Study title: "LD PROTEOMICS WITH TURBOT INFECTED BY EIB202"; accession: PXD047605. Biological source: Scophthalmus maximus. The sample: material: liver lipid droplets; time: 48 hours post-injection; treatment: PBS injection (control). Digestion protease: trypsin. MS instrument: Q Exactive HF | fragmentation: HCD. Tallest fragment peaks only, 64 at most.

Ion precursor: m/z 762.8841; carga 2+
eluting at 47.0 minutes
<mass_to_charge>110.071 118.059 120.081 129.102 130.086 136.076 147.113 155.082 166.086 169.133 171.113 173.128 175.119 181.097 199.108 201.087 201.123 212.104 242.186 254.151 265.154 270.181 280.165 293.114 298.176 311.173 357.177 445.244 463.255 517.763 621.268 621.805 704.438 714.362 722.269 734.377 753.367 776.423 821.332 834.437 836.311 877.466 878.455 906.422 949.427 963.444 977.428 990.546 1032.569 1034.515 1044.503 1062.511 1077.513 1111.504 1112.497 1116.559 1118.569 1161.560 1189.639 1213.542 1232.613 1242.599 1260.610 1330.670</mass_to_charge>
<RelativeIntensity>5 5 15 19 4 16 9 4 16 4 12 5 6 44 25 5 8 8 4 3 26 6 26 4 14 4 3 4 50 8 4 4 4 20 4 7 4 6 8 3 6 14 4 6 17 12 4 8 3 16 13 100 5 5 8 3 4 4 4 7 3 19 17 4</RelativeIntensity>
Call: IKAEYEGDGVPTVF
Assignment confidence: 99%
Modifications: none
Chemical formula: C70H105N15O23
Calculated mass: 1523.7508 Da
Mass error: +1.9 ppm
Explained intensity: 66%
Cleavages seen: 7 of 13
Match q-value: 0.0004
Precursor neutral mass: 1523.754 Da
Residues the ladder does not order: I1-K2, A3-E6, G7-D8, P11-T12
Interpreted peaks: 1062.511 b10; 463.255 y4; 181.097 int PT-H2O; 280.165 int VPT-H2O; 265.154 y2; 199.108 int PT; 1242.599 b12-H2O; 1260.610 b12; 1034.515 a10; 166.086 y1; 136.076 imm Y; 120.081 imm F; 298.176 int VPT; 1044.503 b10-H2O; 171.113 int PT-CO; 963.444 b9; 201.123 int TV; 734.377 b6; 906.422 b8; 173.128 int TV-CO; 201.087 int AE; 621.805 b12-H2O++; 445.244 y4-H2O; 242.186 b2; 293.114 int EY; 1232.613 a12; 254.151 int GVP